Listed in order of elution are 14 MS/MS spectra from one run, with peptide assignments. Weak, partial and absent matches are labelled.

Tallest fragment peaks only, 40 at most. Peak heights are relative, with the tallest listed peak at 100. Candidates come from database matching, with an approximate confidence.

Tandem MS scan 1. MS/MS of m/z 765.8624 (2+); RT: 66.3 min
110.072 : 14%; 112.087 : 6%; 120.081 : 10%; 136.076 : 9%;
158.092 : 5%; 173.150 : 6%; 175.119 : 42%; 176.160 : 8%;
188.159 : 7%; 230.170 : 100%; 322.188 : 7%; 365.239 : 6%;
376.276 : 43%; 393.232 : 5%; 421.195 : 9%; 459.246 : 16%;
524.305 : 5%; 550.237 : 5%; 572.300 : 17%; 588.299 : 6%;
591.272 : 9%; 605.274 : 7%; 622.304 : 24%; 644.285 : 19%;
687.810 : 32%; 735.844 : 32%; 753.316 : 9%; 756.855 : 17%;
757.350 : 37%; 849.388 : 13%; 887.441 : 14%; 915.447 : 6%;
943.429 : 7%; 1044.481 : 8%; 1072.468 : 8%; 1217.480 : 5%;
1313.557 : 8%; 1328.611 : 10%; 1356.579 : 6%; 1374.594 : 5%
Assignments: 230.170 -> intact tag, 175.119 -> y1, 757.350 -> precursor-NH3 2+, 622.304 -> b3, 756.855 -> precursor-H2O 2+, 459.246 -> y3, 110.072 -> H immonium, 120.081 -> F immonium, 1328.611 -> a9, 136.076 -> Y immonium, 1044.481 -> a7, 1072.468 -> b7, 322.188 -> y2, 605.274 -> b8 2+, 943.429 -> b6, 365.239 -> a1, 112.087 -> R-NH3 immonium, 1356.579 -> b9, 588.299 -> y4, 158.092 -> y1-NH3, 393.232 -> b1
Call: (+229.16)-YNDLGEEHFR with a sodium ion in place of a proton (+21.982 Da) (unlocalised)
Estimated confidence: 0.90
Species: Canis lupus | Precursor neutral mass: 1529.710 Da

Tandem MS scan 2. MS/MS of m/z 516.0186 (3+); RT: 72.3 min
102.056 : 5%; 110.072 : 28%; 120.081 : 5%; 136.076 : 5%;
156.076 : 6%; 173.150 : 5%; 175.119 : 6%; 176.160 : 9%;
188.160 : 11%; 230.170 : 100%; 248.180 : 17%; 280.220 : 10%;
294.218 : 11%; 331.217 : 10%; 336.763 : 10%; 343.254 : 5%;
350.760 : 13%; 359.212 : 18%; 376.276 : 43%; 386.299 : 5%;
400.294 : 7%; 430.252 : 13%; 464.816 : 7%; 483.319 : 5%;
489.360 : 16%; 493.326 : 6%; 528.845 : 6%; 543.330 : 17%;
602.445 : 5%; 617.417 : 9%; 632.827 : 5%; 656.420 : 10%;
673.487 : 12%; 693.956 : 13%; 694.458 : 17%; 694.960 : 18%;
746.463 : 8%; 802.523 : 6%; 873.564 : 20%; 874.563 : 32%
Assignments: 230.170 -> intact tag, 376.276 -> y1, 489.360 -> y2, 350.760 -> b2 2+, 294.218 -> b1 2+, 617.417 -> y4, 746.463 -> y5, 464.816 -> b4 2+, 400.294 -> b3 2+, 493.326 -> b5 2+, 528.845 -> b6 2+, 102.056 -> E immonium
Call: (+229.16)-K(+229.16)LVEGALK(+229.16) as its M+1 isotope
Estimated confidence: 0.99
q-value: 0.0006 | Precursor neutral mass: 1545.034 Da (M+1 peak)

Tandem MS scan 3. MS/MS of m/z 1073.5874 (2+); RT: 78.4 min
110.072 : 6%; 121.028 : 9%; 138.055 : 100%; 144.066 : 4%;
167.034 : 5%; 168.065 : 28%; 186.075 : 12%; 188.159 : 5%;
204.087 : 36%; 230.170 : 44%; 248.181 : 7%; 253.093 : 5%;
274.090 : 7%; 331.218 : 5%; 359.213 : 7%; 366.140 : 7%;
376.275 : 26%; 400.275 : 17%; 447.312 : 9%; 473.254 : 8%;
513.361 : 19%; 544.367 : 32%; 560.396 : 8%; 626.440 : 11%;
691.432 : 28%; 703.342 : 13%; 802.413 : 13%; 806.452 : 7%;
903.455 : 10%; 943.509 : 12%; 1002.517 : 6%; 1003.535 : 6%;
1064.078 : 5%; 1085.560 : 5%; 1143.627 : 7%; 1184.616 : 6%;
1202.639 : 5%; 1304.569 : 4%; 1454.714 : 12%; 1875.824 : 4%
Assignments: 230.170 -> intact tag, 544.367 -> y3, 691.432 -> y4, 376.275 -> y1, 802.413 -> b5, 703.342 -> b4, 943.509 -> y6, 1454.714 -> b11, 903.455 -> b6, 447.312 -> y2, 473.254 -> b2, 359.213 -> b1, 1143.627 -> y8, 806.452 -> y5, 110.072 -> H immonium, 1002.517 -> b7, 1184.616 -> b9-H2O, 1064.078 -> precursor-H2O 2+, 1202.639 -> b9, 331.218 -> a1, 1085.560 -> b8-H2O
Call: (+229.16)-ENTEVTVTVHDFPAK(+229.16) as its M+1 isotope
Estimated confidence: 0.99
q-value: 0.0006 | Species: Canis lupus | Precursor neutral mass: 2145.160 Da (M+1 peak)

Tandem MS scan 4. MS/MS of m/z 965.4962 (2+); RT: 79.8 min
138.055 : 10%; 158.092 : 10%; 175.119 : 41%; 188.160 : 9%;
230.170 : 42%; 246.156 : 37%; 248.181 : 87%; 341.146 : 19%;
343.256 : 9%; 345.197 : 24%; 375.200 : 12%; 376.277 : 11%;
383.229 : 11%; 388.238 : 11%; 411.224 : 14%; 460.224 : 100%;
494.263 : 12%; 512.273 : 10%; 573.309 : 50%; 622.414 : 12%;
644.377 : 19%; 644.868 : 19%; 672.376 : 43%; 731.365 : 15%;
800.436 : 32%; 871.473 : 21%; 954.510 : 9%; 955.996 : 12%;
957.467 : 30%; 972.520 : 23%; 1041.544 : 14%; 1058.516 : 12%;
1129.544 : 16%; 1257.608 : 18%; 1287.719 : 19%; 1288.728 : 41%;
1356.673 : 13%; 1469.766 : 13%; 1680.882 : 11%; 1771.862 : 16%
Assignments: 460.224 -> b2, 573.309 -> b3, 672.376 -> b4, 230.170 -> intact tag, 175.119 -> y1, 246.156 -> y2, 800.436 -> b5, 957.467 -> y8, 345.197 -> b1, 972.520 -> b7, 871.473 -> b6, 341.146 -> PEN internal, 644.377 -> a4, 1257.608 -> y11, 1129.544 -> y10, 731.365 -> y6, 1469.766 -> y13, 1356.673 -> y12, 1058.516 -> y9, 375.200 -> y3, 955.996 -> precursor-H2O 2+, 158.092 -> y1-NH3, 954.510 -> b7-H2O
Call: (+229.16)-DDLVQATPENIEEAR as its M+1 isotope
Estimated confidence: 0.99
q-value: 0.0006 | Species: Canis lupus | Precursor neutral mass: 1928.978 Da (M+1 peak)

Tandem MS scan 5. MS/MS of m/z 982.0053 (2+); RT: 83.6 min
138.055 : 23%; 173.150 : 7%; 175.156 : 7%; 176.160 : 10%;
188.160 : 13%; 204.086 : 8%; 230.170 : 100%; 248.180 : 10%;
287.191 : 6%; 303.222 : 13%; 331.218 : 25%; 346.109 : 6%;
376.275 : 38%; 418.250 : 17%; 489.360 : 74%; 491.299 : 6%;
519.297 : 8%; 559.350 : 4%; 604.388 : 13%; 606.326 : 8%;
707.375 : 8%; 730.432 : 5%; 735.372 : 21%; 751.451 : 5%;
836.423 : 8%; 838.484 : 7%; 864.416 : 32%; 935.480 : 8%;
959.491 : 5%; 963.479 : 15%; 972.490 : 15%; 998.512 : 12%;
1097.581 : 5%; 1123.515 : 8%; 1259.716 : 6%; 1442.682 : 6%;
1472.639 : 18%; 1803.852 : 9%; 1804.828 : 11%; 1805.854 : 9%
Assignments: 230.170 -> intact tag, 489.360 -> y2, 376.275 -> y1, 864.416 -> b6, 331.218 -> b1, 735.372 -> b5, 1472.639 -> b11, 418.250 -> b2, 972.490 -> precursor-NH3 2+, 963.479 -> b7, 604.388 -> y3, 303.222 -> a1, 998.512 -> y6, 836.423 -> a6, 1123.515 -> b8, 519.297 -> b3, 606.326 -> b4, 707.375 -> a5, 838.484 -> y5, 491.299 -> a3, 1442.682 -> y10, 1097.581 -> y7, 751.451 -> y4
Call: (+229.16)-TSTSEEVC(+57.02)SFDLK(+229.16) as its M+2 isotope
Estimated confidence: 0.99
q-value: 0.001 | Precursor neutral mass: 1961.996 Da (M+2 peak)

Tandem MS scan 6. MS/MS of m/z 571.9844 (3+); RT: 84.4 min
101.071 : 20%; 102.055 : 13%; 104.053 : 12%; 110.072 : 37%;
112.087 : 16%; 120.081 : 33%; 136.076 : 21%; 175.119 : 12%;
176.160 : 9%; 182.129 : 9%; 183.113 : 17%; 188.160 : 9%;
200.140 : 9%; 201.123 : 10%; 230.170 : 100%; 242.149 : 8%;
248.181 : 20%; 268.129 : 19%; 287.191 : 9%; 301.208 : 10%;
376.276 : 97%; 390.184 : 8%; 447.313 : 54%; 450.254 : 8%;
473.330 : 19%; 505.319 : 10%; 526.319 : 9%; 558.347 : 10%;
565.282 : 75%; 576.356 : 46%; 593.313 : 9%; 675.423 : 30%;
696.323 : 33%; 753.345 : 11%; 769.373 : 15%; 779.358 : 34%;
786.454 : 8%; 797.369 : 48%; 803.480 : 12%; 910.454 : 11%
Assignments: 230.170 -> intact tag, 376.276 -> y1, 565.282 -> b3, 447.313 -> y2, 797.369 -> b5, 576.356 -> y3, 779.358 -> b5-H2O, 696.323 -> b4, 675.423 -> y4, 136.076 -> Y immonium, 101.071 -> Q immonium, 769.373 -> a5, 102.055 -> E immonium, 104.053 -> M immonium, 803.480 -> y5, 910.454 -> b6, 558.347 -> y3-H2O, 287.191 -> b1, 450.254 -> b2, 242.149 -> IQ internal, 786.454 -> y5-NH3
Call: (+229.16)-GYDMTIQVEAK(+229.16) as its M+1 isotope
Estimated confidence: 0.99
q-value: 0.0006 | Precursor neutral mass: 1712.931 Da (M+1 peak)

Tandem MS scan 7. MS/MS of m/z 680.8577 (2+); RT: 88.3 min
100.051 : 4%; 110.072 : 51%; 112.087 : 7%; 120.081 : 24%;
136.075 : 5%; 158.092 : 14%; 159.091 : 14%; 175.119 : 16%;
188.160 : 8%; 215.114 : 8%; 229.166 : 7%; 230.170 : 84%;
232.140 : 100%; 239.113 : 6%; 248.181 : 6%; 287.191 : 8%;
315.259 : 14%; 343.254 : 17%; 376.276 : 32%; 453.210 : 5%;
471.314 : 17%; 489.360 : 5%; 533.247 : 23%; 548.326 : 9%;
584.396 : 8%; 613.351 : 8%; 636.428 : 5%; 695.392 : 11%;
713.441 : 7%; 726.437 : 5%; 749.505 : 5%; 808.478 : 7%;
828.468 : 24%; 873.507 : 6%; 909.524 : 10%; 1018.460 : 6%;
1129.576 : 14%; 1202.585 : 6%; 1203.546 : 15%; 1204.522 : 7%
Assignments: 232.140 -> y2, 230.170 -> intact tag, 828.468 -> b5, 533.247 -> y4, 343.254 -> b1, 471.314 -> b2, 175.119 -> y1, 159.091 -> W immonium, 315.259 -> a1, 1129.576 -> b7, 158.092 -> y1-NH3, 215.114 -> y2-NH3, 584.396 -> b3, 713.441 -> b4, 112.087 -> R-NH3 immonium, 1018.460 -> y8
Call: (+229.16)-IQLEDWN(+0.98)GR
Estimated confidence: 0.99
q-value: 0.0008 | Species: Canis lupus | Precursor neutral mass: 1359.701 Da

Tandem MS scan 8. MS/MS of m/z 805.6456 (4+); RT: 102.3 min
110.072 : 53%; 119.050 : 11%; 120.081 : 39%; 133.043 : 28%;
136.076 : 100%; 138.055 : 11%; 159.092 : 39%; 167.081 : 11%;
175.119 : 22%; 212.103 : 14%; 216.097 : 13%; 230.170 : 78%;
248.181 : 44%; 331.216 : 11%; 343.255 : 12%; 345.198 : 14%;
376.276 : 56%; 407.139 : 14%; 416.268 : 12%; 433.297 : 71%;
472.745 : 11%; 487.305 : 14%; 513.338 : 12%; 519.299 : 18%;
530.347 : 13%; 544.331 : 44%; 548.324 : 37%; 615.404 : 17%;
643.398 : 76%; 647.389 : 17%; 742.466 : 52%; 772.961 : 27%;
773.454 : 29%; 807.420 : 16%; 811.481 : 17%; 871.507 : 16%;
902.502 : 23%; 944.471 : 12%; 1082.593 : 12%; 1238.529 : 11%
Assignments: 136.076 -> Y immonium, 230.170 -> intact tag, 643.398 -> b5, 433.297 -> y2, 376.276 -> y1, 110.072 -> H immonium, 742.466 -> b6, 544.331 -> b4, 120.081 -> F immonium, 548.324 -> y3, 133.043 -> C(cam) immonium, 902.502 -> b7, 615.404 -> a5, 647.389 -> y4, 807.420 -> y5, 487.305 -> b3, 216.097 -> NT internal, 416.268 -> b2, 944.471 -> y6, 472.745 -> y6 2+
Call: (+229.16)-SVAGVVC(+57.02)YTENTVSAASDSFHC(+57.02)VN(+0.98)GK(+229.16) as its M+1 isotope
Estimated confidence: 0.90
Species: Canis lupus | Precursor neutral mass: 3218.553 Da (M+1 peak)

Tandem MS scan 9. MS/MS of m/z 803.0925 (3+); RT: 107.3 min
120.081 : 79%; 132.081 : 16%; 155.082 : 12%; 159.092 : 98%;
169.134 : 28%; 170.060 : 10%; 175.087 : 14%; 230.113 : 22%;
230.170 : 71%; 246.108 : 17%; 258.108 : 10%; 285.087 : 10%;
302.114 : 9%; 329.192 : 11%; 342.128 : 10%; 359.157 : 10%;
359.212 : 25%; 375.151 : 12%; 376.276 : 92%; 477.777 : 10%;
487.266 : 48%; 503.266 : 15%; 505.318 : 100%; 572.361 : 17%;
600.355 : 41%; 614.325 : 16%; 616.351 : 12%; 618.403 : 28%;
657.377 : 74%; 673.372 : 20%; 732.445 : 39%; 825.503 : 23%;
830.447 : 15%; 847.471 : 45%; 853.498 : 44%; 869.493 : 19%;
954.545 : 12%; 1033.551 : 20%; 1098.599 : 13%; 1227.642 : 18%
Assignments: -
Call: no reliable match
Precursor neutral mass: 2406.256 Da

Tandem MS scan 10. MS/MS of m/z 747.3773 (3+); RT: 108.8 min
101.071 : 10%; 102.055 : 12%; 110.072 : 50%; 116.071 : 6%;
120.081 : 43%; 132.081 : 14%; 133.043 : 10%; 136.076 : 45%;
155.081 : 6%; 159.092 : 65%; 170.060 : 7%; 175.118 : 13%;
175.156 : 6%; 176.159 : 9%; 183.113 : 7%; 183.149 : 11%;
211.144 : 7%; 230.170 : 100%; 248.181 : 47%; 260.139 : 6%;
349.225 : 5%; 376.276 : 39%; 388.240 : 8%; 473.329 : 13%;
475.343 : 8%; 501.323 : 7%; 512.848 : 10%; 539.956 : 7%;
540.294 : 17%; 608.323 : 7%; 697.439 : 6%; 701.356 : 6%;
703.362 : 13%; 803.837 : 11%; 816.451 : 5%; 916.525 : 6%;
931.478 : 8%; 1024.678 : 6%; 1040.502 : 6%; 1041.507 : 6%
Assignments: 230.170 -> intact tag, 136.076 -> Y immonium, 120.081 -> F immonium, 540.294 -> b2, 703.362 -> b3, 175.118 -> y1, 102.055 -> E immonium, 931.478 -> b5, 816.451 -> b4
Call: (+229.16)-FYYIDSTEGLDVTIM(+15.99)AR as its M+1 isotope
Estimated confidence: 0.55
Next best: something else 0.45
Precursor neutral mass: 2239.110 Da (M+1 peak)

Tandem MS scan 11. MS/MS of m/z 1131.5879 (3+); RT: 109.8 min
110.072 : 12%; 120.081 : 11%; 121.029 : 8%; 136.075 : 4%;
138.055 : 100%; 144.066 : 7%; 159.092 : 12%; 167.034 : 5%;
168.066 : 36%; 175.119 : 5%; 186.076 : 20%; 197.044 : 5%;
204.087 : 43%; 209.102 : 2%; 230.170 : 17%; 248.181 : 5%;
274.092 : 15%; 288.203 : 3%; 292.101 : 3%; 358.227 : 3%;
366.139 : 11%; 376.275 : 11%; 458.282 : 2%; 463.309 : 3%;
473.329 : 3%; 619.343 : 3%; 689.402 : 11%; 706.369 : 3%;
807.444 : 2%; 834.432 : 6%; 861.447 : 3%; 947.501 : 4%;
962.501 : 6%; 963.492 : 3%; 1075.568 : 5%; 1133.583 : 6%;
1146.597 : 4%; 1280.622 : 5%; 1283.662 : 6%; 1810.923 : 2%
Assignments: 230.170 -> intact tag, 110.072 -> H immonium, 159.092 -> W immonium, 120.081 -> F immonium, 834.432 -> b6, 1283.662 -> y12, 1133.583 -> b9, 962.501 -> y9, 1075.568 -> y10, 175.119 -> y1, 1280.622 -> b10, 1146.597 -> y11, 947.501 -> b7, 288.203 -> y2, 358.227 -> b1, 619.343 -> b4, 861.447 -> y8, 706.369 -> b5, 1810.923 -> y17
Call: (+229.16)-QGFGSQLGEFWLGNENIHALTAQGTSELR as its M+3 isotope
Estimated confidence: 0.85
Next best: something else 0.15
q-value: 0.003 | Species: Canis lupus | Precursor neutral mass: 3391.742 Da (M+3 peak)

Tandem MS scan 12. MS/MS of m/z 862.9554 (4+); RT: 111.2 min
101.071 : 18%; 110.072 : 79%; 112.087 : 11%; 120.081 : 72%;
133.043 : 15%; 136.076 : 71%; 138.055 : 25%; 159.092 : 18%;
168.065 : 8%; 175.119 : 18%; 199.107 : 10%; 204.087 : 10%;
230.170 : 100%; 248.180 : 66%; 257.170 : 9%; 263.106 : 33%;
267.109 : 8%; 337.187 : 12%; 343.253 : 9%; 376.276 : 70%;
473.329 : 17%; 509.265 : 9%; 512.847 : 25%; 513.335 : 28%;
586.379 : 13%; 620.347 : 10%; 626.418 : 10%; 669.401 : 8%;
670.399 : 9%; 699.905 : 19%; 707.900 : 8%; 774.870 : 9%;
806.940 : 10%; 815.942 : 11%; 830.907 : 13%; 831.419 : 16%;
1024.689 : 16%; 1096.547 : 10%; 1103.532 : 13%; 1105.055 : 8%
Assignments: 230.170 -> intact tag, 110.072 -> H immonium, 120.081 -> F immonium, 376.276 -> y1, 513.335 -> y2, 699.905 -> b8 2+, 101.071 -> Q immonium, 133.043 -> C(cam) immonium, 815.942 -> b10 2+, 626.418 -> y3, 806.940 -> b10-H2O 2+, 257.170 -> y2 2+
Call: (+229.16)-K(+229.16)PEVTQEQMTVFHEALAC(+57.02)M(+15.99)DLHK(+229.16) as its M+3 isotope
Estimated confidence: 0.50
Next best: (+229.16)-K(+229.16)PEVTQEQMTVFH(+15.99)EALAC(+57.02)MDLHK(+229.16) as its M+3 isotope 0.05; something else 0.45
Too few site-determining ions to place the modification firmly.
Precursor neutral mass: 3447.792 Da (M+3 peak)

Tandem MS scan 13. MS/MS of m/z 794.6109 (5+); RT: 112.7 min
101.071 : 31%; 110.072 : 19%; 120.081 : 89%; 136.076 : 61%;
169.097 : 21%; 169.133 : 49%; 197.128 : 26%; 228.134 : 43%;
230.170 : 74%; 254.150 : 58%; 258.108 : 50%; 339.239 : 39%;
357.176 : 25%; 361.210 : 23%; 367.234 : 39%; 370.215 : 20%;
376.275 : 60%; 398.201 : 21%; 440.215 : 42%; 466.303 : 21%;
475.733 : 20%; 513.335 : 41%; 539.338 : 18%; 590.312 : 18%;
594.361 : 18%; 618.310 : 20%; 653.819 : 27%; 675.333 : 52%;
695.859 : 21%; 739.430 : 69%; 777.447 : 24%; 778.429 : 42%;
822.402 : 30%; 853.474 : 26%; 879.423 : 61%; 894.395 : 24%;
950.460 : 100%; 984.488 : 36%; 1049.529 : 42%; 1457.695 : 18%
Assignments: 950.460 -> b7, 120.081 -> F immonium, 230.170 -> intact tag, 739.430 -> y4, 136.076 -> Y immonium, 879.423 -> b6, 376.275 -> y1, 254.150 -> PVG internal, 675.333 -> b4, 258.108 -> QE internal, 169.133 -> VP-CO internal, 228.134 -> VQ internal, 1049.529 -> b8, 513.335 -> y2, 367.234 -> PVGL internal, 984.488 -> y15 2+, 101.071 -> Q immonium, 822.402 -> b5, 197.128 -> VP internal, 853.474 -> y5, 357.176 -> VQE internal, 361.210 -> y4-H2O 2+, 169.097 -> PA internal, 398.201 -> PASAA internal, 466.303 -> PVGLV internal, 618.310 -> b3, 370.215 -> y4 2+, 110.072 -> H immonium, 1457.695 -> y9, 594.361 -> PVGLVQ internal
Call: (+229.16)-EC(+57.02)VGFGAVQEVPVGLVQPASAALYDYYNPEHK(+229.16) as its M+3 isotope
Estimated confidence: 0.85
Next best: something else 0.15
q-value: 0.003 | Species: Canis lupus | Precursor neutral mass: 3968.018 Da (M+3 peak)

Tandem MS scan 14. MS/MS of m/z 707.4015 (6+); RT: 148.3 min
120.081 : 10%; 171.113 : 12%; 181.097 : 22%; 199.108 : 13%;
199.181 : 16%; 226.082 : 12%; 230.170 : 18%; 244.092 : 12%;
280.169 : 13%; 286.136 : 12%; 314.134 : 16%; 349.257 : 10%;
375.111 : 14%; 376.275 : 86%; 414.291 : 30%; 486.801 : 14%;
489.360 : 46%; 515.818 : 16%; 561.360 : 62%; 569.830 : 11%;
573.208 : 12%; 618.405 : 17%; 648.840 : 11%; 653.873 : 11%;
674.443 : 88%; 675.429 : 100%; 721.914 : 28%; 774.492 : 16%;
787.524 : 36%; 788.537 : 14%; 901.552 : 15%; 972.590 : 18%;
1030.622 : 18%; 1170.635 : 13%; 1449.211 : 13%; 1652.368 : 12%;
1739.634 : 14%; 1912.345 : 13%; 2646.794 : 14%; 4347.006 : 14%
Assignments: 675.429 -> y4, 674.443 -> b4, 376.275 -> y1, 561.360 -> b3, 489.360 -> y2, 787.524 -> b5, 414.291 -> b2, 181.097 -> PT-H2O internal, 230.170 -> intact tag, 972.590 -> y7, 1030.622 -> b7, 618.405 -> y3, 774.492 -> y5, 314.134 -> PES internal, 486.801 -> y7 2+, 199.108 -> PT internal, 244.092 -> NE internal, 171.113 -> LG internal, 226.082 -> NE-H2O internal, 120.081 -> F immonium
Call: (+229.16)-AIFILNEANNLGLLDPESVSLIILVSDGDPTVGELK(+229.16) as its M+2 isotope
Estimated confidence: 0.90
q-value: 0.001 | Precursor neutral mass: 4238.365 Da (M+2 peak)

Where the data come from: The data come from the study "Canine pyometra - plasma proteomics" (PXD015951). Sample: Canis lupus familiaris. The sample: material: blood plasma. Digestion: trypsin. The data come from Q Exactive Plus.